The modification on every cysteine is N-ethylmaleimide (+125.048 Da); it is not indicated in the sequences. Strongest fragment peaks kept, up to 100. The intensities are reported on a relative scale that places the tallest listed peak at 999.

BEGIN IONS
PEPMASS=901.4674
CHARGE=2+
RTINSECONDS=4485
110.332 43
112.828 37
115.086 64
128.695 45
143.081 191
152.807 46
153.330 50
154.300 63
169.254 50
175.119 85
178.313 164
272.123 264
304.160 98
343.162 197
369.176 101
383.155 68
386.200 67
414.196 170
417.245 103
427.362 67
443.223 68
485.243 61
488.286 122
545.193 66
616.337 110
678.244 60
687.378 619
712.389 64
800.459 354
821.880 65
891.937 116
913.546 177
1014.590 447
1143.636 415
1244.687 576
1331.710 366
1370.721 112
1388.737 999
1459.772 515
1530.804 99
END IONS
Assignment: AAEAAGSTETLIAQALER
Certainty: 99%
PTMs: none; Theoretical neutral mass: 1800.9218 Da; Precursor mass error: -0.8 ppm; Share of listed intensity explained: 83%; Neutral mass: 1800.920 Da; Residues the ladder does not order: none
Ion assignments:
* 115.09 = a2+
* 143.08 = b2+
* 175.12 = y1+
* 272.12 = b3+
* 304.16 = y2+
* 343.16 = b4+
* 386.20 = a5+
* 414.20 = b5+
* 417.25 = y3+
* 488.29 = y4+
* 616.34 = y5+
* 687.38 = y6+
* 800.46 = y7+
* 913.55 = y8+
* 1014.59 = y9+
* 1143.64 = y10+
* 1244.69 = y11+
* 1331.71 = y12+
* 1370.72 = y13-H2O+
* 1388.74 = y13+
* 1459.77 = y14+
* 1530.80 = y15+

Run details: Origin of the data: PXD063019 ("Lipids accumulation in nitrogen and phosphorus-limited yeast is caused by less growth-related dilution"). Organisms in this study: Yarrowia lipolytica and Rhodotorula toruloides. Experimental condition: strain: IFO0880; material: cells; method: label-free data-dependent acquisition, Orbitrap Fusion Lumos. Digestion enzyme: trypsin. Fragmentation mode: HCD.